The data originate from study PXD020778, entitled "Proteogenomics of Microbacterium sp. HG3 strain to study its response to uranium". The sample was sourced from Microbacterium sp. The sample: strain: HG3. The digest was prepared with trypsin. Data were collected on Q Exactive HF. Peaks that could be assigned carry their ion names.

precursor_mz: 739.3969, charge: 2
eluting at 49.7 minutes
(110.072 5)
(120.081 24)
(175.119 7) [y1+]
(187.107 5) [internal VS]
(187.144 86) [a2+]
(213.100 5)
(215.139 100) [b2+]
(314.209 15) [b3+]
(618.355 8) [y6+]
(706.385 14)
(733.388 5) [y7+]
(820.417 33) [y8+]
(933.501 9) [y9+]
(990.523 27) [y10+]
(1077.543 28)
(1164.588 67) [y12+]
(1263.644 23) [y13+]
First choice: TLVSSGLSDTAAVTR (prob. 0.99)
Modified residues: none
Monoisotopic mass: 1476.7784 Da
Mass error: +0.6 ppm
Bonds covered: 8 of 14
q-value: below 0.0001
Observed mass: 1476.779 Da